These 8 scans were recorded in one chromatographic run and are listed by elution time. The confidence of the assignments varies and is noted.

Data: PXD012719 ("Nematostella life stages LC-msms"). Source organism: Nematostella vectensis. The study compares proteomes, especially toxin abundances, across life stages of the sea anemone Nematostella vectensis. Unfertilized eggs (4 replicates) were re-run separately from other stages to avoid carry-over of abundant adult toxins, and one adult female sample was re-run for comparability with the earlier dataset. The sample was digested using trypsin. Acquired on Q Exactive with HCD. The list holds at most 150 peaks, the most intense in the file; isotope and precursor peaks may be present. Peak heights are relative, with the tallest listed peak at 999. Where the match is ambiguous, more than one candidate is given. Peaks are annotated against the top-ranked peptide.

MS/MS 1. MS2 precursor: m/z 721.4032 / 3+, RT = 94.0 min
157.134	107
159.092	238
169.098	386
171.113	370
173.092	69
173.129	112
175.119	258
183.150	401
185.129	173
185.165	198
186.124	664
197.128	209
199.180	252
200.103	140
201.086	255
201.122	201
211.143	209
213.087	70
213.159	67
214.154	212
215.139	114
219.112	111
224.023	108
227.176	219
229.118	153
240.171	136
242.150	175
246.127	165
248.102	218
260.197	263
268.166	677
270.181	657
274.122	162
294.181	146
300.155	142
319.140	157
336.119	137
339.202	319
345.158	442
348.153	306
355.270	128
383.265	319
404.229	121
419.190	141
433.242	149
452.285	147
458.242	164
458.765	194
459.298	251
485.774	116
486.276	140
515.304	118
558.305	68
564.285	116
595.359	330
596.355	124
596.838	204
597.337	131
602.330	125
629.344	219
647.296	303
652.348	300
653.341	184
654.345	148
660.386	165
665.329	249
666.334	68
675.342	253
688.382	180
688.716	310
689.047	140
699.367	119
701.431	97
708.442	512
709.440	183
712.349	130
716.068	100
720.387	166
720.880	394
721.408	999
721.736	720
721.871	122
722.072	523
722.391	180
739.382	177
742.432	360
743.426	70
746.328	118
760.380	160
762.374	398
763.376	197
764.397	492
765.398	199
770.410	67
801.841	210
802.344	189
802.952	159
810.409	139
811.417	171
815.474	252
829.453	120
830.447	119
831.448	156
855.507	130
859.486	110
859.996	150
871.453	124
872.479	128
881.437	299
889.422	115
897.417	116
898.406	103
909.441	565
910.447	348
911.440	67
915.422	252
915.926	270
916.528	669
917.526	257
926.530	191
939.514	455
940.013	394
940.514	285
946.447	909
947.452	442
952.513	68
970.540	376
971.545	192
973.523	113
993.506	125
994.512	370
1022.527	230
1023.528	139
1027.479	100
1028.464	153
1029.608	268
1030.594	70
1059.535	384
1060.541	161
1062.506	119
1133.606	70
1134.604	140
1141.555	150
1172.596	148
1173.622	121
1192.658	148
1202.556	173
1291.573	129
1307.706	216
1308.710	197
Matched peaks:
260.197 → y2 +LK
459.298 → y4 +AQ
701.431 → y6 +NK
815.474 → y7 +N
916.528 → y8 +T
458.765 → y8(2+)
1029.608 → y9 +L
515.304 → y9(2+)
1192.658 → y10 +Y
596.838 → y10(2+)
1307.706 → y11 +D
802.952 → y14(2+) +ALL
859.486 → y15(2+) +L
939.514 → y16(2+) +C(cam)
688.382 → y17(3+) +K(cam)
558.305 → b4
629.344 → b5 +A
742.432 → b6 +L
855.507 → b7 +L
970.540 → b8 +D
485.774 → b8(2+)
1133.606 → b9 +Y
268.166 → b2-NH3
721.408 → parent(3+)
345.158 → internal C(cam)LA
458.242 → internal C(cam)LAL
486.276 → b8(2+) M+1
597.337 → y10(2+) M+1
688.716 → y17(3+) M+1
689.047 → y17(3+) M+2
721.736 → parent(3+) M+1
722.072 → parent(3+) M+2
917.526 → y8 M+1
940.013 → y16(2+) M+1
940.514 → y16(2+) M+2
971.545 → b8 M+1
1308.710 → y11 M+1
ID: VK(cam)C(cam)LALLDYLTNNKAQLK
Est. probability: 65%
Also possible: (cam)-VKC(cam)LALLDYLTNNKAQLK, 5%

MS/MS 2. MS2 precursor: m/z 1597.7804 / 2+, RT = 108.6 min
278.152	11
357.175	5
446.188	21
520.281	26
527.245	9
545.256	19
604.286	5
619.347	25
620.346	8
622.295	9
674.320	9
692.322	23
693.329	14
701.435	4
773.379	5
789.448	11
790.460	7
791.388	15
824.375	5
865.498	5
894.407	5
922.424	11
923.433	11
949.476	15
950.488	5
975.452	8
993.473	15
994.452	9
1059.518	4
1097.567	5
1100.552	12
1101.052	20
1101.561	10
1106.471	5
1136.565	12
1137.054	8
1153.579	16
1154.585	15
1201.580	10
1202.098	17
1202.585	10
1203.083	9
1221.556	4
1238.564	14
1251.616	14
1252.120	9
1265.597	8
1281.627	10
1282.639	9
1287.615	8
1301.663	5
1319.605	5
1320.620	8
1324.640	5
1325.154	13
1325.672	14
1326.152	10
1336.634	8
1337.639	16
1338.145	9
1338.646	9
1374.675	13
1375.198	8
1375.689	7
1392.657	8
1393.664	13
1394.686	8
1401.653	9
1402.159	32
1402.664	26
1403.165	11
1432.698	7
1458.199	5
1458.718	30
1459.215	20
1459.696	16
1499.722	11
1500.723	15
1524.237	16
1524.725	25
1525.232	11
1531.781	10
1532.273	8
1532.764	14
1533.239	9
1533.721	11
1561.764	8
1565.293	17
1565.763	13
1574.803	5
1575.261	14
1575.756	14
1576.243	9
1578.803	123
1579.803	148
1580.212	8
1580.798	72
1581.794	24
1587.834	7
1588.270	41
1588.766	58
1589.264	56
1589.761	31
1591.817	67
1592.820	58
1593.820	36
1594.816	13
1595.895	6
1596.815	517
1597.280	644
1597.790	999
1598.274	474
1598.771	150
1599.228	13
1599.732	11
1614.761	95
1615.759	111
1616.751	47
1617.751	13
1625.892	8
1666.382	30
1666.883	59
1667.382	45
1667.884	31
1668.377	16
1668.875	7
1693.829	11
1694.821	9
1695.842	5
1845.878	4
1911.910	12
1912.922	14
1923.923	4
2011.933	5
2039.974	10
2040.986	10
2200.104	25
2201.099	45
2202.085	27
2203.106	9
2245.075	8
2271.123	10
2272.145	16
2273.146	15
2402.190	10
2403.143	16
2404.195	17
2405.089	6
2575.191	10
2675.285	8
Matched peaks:
278.152 → y2 +MK
520.281 → y4 +EI
619.347 → y5 +V
789.448 → y7 +GI
949.476 → y8 +C(cam)
1153.579 → y10 +GF
1281.627 → y11 +Q
1578.803 → y14 +PSI
1693.829 → y15 +D
1202.585 → y21(2+)
1375.198 → y24(2+) +VFV
446.188 → b4
545.256 → b5 +V
692.322 → b6 +F
791.388 → b7 +V
922.424 → b8 +M
993.473 → b9 +A
2675.285 → b24
1136.565 → y10-NH3
1561.764 → y14-NH3
527.245 → b5-H2O
674.320 → b6-H2O
773.379 → b7-H2O
975.452 → b9-H2O
1393.664 → b25-H2O(2+)
357.175 → internal QEV
620.346 → y5 M+1
693.329 → b6 M+1
923.433 → b8 M+1
950.488 → y8 M+1
1154.585 → y10 M+1
1203.083 → y21(2+) M+1
1282.639 → y11 M+1
1375.689 → y24(2+) M+1
1579.803 → y14 M+1
1580.798 → y14 M+2
1581.794 → y14 M+3
1694.821 → y15 M+1
ID: TSQEVFVMAP(ox)HSK(carb)DPSIQGFC(cam)GIVEIMK
Est. probability: 30%
Also possible: TSQEVFVMAPH(ox)SK(carb)DPSIQGFC(cam)GIVEIMK, 5%

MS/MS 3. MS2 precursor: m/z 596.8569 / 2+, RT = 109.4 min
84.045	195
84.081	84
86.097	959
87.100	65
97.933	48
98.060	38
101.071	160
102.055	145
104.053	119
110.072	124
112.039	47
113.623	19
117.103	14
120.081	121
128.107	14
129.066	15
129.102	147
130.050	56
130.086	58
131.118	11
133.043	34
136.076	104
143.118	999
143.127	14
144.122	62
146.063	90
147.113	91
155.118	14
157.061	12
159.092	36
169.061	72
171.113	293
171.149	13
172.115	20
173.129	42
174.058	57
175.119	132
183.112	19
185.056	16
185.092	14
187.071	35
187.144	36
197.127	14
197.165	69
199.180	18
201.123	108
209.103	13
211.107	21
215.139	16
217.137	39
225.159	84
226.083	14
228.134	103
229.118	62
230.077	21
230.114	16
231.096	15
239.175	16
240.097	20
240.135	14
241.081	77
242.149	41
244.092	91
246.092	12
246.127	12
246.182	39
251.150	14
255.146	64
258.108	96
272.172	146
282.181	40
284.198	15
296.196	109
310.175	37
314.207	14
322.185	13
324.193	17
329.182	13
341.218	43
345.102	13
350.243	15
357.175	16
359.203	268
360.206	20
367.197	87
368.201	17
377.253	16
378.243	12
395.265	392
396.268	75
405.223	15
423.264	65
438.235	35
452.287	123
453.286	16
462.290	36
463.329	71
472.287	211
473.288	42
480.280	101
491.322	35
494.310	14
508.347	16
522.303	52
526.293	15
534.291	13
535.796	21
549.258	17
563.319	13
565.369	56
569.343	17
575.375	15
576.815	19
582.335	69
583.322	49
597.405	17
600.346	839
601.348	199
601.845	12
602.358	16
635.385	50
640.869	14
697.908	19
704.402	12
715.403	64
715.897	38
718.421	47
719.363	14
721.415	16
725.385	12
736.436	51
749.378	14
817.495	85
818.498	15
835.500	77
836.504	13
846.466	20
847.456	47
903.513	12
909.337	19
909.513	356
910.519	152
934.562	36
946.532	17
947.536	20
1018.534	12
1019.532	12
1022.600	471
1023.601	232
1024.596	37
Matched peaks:
175.119 → y1 +R
272.172 → y2 +P
359.203 → y3 +S
472.287 → y4 +I
600.346 → y5 +Q
909.513 → y8 +N(-nh3)LV
1022.600 → y9 +L
171.113 → b2 +GI
284.198 → b3 +L
255.146 → y2-NH3
582.335 → y5-H2O
583.322 → y5-NH3
704.402 → b7-NH3
143.118 → a2
173.129 → internal IS-CO
183.112 → internal LN(-nh3)-CO
185.092 → internal SP
201.123 → internal IS
211.107 → internal LN(-nh3)
228.134 → internal VQ
242.149 → internal QI
310.175 → internal N(-nh3)LV
324.193 → internal ILN(-nh3)
329.182 → internal QIS
341.218 → internal LVQ
438.235 → internal N(-nh3)LVQ
84.045 → immonium Q-NH3
86.097 → immonium L/I
101.071 → immonium Q
87.100 → immonium L/I M+1
144.122 → a2 M+1
172.115 → b2 M+1
360.206 → y3 M+1
473.288 → y4 M+1
601.348 → y5 M+1
910.519 → y8 M+1
1023.601 → y9 M+1
1024.596 → y9 M+2
ID: GILN(-nh3)LVQISPR
Est. probability: 70%
Also possible: nothing close

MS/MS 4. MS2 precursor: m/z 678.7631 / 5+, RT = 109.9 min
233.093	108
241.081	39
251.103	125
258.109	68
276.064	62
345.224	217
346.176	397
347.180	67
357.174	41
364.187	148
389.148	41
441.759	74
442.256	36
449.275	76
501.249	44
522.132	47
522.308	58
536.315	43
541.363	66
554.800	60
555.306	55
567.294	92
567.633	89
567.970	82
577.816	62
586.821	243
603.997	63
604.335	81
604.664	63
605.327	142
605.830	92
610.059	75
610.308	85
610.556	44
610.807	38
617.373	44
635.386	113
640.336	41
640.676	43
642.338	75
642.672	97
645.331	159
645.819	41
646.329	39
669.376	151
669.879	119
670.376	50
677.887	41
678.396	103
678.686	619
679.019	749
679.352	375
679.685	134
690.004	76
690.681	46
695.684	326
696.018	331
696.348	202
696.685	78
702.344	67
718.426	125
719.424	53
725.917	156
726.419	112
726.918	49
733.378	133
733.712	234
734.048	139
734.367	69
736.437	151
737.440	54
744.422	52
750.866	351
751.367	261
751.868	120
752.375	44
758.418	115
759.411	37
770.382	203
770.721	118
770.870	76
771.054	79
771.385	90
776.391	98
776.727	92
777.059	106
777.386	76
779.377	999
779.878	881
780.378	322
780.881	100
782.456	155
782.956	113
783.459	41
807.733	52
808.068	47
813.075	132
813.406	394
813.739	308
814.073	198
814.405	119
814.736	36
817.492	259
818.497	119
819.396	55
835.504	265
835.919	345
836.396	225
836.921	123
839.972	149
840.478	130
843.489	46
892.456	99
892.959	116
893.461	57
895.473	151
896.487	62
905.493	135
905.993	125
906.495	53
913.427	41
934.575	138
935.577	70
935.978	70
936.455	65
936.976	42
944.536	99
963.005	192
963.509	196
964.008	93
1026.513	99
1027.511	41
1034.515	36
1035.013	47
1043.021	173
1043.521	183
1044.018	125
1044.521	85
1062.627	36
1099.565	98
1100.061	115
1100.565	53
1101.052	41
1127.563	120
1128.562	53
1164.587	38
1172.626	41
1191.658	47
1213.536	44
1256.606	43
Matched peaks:
541.363 → y4
604.335 → y14(3+)
642.672 → y15(3+) +D
733.712 → y17(3+) +LC(cam)
1164.587 → y18(2+) +E
819.396 → y19(3+) +Q
522.308 → b5
635.386 → b6 +L
736.437 → b7 +T
835.504 → b8 +V
934.575 → b9 +V
1062.627 → b10 +Q
1191.658 → b11 +E
913.427 → b16(2+)
1026.513 → b18(2+) +LL
1034.515 → y16-H2O(2+)
617.373 → b6-H2O
718.426 → b7-H2O
817.492 → b8-H2O
604.664 → y14(3+) M+1
719.424 → b7-H2O M+1
734.048 → y17(3+) M+1
737.440 → b7 M+1
818.497 → b8-H2O M+1
935.577 → b9 M+1
1035.013 → y16-H2O(2+) M+1
ID: VTLAHLTVVQELC(cam)DMDLLK(cm)TPEHFPIRR
Est. probability: 30%
Also possible: nothing close

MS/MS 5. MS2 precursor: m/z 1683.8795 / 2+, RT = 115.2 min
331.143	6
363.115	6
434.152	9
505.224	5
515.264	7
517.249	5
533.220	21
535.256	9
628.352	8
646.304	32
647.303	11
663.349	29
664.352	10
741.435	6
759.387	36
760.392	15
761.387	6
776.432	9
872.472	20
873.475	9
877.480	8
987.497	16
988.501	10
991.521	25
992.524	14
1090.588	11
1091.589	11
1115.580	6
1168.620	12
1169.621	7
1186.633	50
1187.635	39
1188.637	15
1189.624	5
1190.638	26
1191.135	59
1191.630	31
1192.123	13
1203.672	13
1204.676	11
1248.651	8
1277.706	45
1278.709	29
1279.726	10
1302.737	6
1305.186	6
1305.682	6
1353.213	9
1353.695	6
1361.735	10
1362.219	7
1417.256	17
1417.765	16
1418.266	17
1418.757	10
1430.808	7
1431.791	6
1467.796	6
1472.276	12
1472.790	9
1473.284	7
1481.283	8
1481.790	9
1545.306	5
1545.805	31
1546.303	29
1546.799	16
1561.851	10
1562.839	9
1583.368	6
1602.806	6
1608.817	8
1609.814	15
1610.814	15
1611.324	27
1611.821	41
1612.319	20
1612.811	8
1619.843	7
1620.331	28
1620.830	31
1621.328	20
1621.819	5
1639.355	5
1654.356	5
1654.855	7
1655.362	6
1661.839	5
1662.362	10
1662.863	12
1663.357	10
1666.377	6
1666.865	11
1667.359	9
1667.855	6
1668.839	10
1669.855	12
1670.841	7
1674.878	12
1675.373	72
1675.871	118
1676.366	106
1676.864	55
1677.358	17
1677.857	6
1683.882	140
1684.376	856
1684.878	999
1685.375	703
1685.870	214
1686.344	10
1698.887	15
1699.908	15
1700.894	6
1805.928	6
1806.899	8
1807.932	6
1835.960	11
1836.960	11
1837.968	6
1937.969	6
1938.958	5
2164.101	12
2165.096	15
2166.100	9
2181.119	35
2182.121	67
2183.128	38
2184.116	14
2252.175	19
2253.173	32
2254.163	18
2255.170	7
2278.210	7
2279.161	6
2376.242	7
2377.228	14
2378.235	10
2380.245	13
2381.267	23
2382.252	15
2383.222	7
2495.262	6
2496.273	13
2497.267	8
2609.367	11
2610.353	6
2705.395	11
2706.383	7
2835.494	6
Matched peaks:
535.256 → y4
776.432 → y6 +VK(me)
877.480 → y7 +T
991.521 → y8 +N
1090.588 → y9 +V
1203.672 → y10 +L
1302.737 → y11 +V
1430.808 → y12 +Q
1561.851 → y13 +M
1698.887 → y14 +H
1835.960 → y15 +H
2181.119 → y18 +PTF
2252.175 → y19 +A
2380.245 → y20 +K
1190.638 → y20(2+)
2495.262 → y21 +D
363.115 → b3 +MAC(cam)
434.152 → b4 +A
533.220 → b5 +V
646.304 → b6 +L
759.387 → b7 +L
872.472 → b8 +L
987.497 → b9 +D
1115.580 → b10 +K
1186.633 → b11 +A
1668.839 → b15
1805.928 → b16 +H
2164.101 → b19 +MQV
2376.242 → b21 +LV
1545.306 → b27(2+)
517.249 → y4-H2O
1609.814 → y28-NH3(2+)
1168.620 → b11-H2O
1472.276 → b26-NH3(2+)
505.224 → a5
1674.878 → parent-H2O(2+)
1675.373 → parent-NH3(2+)
1683.882 → parent(2+)
331.143 → internal C(cam)AV
647.303 → b6 M+1
760.392 → b7 M+1
873.475 → b8 M+1
988.501 → b9 M+1
992.524 → y8 M+1
1091.589 → y9 M+1
1169.621 → b11-H2O M+1
1187.635 → b11 M+1
1188.637 → b11 M+2
1191.135 → y20(2+) M+1
1191.630 → y20(2+) M+2
1192.123 → y20(2+) M+3
1204.676 → y10 M+1
1472.790 → b26-NH3(2+) M+1
1473.284 → b26-NH3(2+) M+2
1669.855 → b15 M+1
1675.871 → parent-NH3(2+) M+1
1676.366 → parent-NH3(2+) M+2
1676.864 → parent-NH3(2+) M+3
1836.960 → y15 M+1
1837.968 → y15 M+2
2165.096 → b19 M+1
2166.100 → b19 M+2
2182.121 → y18 M+1
2183.128 → y18 M+2
2184.116 → y18 M+3
2253.173 → y19 M+1
2254.163 → y19 M+2
2255.170 → y19 M+3
2377.228 → b21 M+1
2378.235 → b21 M+2
2381.267 → y20 M+1
2382.252 → y20 M+2
2496.273 → y21 M+1
2497.267 → y21 M+2
ID: MAC(cam)AVLLLDKAPTFHHMQVLVNTVK(me)QEMK
Est. probability: 35%
Also possible: nothing close

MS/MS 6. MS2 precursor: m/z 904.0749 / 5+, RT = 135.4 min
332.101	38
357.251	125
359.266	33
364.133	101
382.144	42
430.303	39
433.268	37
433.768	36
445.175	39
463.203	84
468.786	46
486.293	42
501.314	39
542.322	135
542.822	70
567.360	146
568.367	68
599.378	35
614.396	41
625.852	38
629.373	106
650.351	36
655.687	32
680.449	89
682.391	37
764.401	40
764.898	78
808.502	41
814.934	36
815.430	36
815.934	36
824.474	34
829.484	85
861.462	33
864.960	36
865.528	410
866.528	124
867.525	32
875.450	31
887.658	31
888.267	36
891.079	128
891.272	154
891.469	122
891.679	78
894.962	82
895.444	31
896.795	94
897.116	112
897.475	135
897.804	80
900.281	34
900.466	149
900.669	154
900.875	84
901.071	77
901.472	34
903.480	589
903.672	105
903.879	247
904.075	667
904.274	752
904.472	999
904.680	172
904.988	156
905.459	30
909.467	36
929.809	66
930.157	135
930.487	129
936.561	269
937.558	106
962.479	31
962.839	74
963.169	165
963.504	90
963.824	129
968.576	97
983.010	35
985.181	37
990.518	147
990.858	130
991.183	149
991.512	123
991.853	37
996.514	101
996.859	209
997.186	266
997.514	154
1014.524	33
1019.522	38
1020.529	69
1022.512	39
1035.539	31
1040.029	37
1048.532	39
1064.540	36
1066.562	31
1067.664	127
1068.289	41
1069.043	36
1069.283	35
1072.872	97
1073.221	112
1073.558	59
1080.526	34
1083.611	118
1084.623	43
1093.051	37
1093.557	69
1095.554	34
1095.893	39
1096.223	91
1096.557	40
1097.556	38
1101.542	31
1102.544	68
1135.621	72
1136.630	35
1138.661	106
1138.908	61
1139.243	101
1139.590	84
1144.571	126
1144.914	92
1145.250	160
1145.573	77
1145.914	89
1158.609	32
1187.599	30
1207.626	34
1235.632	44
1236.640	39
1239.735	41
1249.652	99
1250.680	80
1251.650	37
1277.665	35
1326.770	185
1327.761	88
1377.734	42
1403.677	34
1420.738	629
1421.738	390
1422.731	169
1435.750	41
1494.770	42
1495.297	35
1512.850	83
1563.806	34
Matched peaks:
359.266 → y3 +IVK
430.303 → y4 +A
567.360 → y5 +H
680.449 → y6 +I
808.502 → y7 +Q
865.528 → y8 +G
433.268 → y8(2+)
936.561 → y9 +A
468.786 → y9(2+)
1083.611 → y10 +F
542.322 → y10(2+)
650.351 → y12(2+) +SE
990.518 → y18(2+)
1135.621 → b10
1249.652 → b11 +N
1435.750 → b12 +W
897.475 → b15(2+) +KMV
891.469 → b23(3+)
1101.542 → b29(3+)
1144.571 → b30(3+) +E
1019.522 → b9-NH3
1377.734 → b24-NH3(2+)
900.281 → parent-NH3(5+)
903.672 → parent(5+)
433.768 → y8(2+) M+1
542.822 → y10(2+) M+1
568.367 → y5 M+1
866.528 → y8 M+1
867.525 → y8 M+2
903.879 → parent(5+) M+1
904.075 → parent(5+) M+2
904.274 → parent(5+) M+3
937.558 → y9 M+1
1020.529 → b9-NH3 M+1
1084.623 → y10 M+1
1136.630 → b10 M+1
1144.914 → b30(3+) M+1
1145.250 → b30(3+) M+2
ID: QAGSIRYIFVNWKMVEVLAEEAHVVTPM(ox)SEFAGQIHAIVK as its M+2 isotope
Est. probability: 55%
Also possible: QAGSIRYIFVNWKM(ox)VEVLAEEAHVVTPMSEFAGQIHAIVK as its M+2 isotope, 30%
From protein: Vitellogenin (NEMVEDRAFT_v1g205229, A7S177) | Protein's organism: Nematostella vectensis

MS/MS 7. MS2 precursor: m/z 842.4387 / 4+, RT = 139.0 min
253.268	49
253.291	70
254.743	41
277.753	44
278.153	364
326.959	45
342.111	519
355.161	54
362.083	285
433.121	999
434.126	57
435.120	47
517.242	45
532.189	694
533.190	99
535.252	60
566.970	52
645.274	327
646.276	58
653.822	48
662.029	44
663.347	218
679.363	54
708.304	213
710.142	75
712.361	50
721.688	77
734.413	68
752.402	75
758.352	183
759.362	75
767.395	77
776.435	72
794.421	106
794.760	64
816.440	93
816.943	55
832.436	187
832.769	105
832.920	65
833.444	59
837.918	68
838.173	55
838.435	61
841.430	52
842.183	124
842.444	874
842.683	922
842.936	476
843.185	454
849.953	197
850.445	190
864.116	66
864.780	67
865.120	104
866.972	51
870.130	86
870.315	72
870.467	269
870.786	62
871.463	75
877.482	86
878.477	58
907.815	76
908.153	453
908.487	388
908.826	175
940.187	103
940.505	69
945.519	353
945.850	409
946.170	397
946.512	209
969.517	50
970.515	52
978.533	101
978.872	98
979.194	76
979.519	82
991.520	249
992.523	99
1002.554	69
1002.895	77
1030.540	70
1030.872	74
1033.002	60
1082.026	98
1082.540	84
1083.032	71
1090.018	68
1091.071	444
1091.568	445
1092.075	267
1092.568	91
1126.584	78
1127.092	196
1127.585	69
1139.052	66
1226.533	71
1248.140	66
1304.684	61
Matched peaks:
278.153 → y2 +MK
535.252 → y4 +QE
776.435 → y6 +VK(me)
877.482 → y7 +T
991.520 → y8 +N
849.953 → y14(2+)
566.970 → y14(3+)
1091.071 → y18(2+)
1126.584 → y19(2+) +A
1248.140 → y21(2+) +DK
832.436 → y21(3+)
1304.684 → y22(2+) +L
870.130 → y22(3+)
907.815 → y23(3+) +L
945.519 → y24(3+) +L
978.533 → y25(3+) +V
1033.002 → b18(2+)
1030.540 → b27(3+)
517.242 → y4-H2O
838.173 → parent-NH3(4+)
842.444 → parent(4+)
832.769 → y21(3+) M+1
945.850 → y24(3+) M+1
978.872 → y25(3+) M+1
992.523 → y8 M+1
1030.872 → b27(3+) M+1
1091.568 → y18(2+) M+1
1092.075 → y18(2+) M+2
1092.568 → y18(2+) M+3
1127.092 → y19(2+) M+1
1127.585 → y19(2+) M+2
ID: MAC(cam)AVLLLDKAPTFHHMQVLVNTVK(me)QEMK
Est. probability: 45%
Also possible: nothing close

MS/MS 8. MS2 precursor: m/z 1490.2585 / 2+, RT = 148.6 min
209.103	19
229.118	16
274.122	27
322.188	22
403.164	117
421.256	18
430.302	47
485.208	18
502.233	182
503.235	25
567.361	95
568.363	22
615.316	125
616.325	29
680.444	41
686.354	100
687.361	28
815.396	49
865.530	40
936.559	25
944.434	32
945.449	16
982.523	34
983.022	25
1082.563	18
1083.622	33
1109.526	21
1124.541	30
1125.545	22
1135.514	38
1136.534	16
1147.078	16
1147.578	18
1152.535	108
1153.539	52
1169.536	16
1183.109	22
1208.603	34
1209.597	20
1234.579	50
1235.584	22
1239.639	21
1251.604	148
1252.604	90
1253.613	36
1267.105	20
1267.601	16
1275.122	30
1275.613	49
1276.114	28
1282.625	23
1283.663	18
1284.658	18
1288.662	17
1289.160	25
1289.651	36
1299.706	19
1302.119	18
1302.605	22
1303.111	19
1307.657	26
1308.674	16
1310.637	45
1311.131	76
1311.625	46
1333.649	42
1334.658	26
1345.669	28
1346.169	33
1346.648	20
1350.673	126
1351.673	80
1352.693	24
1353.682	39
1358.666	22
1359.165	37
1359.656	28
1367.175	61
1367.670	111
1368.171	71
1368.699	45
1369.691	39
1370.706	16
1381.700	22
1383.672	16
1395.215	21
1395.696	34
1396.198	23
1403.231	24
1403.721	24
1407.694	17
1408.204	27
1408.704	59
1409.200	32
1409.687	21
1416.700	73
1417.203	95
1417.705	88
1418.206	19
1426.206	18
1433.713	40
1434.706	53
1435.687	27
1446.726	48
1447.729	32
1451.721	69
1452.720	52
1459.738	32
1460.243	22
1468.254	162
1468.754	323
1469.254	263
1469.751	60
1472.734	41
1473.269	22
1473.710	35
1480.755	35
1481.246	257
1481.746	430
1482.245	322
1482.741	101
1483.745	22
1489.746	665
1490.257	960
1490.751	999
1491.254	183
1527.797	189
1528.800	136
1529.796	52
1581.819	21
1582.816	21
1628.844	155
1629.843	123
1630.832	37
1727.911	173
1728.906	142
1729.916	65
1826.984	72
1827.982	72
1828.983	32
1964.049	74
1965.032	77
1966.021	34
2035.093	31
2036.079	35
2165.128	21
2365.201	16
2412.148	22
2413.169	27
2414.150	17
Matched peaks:
430.302 → y4
567.361 → y5 +H
680.444 → y6 +I
865.530 → y8 +GQ
936.559 → y9 +A
1083.622 → y10 +F
1109.526 → b10
1208.603 → b11 +V
1307.657 → b12 +V
1408.704 → b13 +T
1367.670 → b25(2+)
1302.119 → b24-H2O(2+)
1302.605 → b24-NH3(2+)
1358.666 → b25-H2O(2+)
1481.246 → parent-H2O(2+)
1490.257 → parent(2+)
568.363 → y5 M+1
1209.597 → b11 M+1
1303.111 → b24-NH3(2+) M+1
1359.165 → b25-H2O(2+) M+1
1359.656 → b25-H2O(2+) M+2
1368.171 → b25(2+) M+1
1481.746 → parent-H2O(2+) M+1
1482.245 → parent-H2O(2+) M+2
1482.741 → parent-H2O(2+) M+3
1490.751 → parent(2+) M+1
1491.254 → parent(2+) M+2
ID: MVEVLAEEAHVVTPM(ox)S(fo)EFAGQIHAIVK
Est. probability: 65%
Also possible: MVEVLAEEAHVVT(fo)PM(ox)SEFAGQIHAIVK, 15%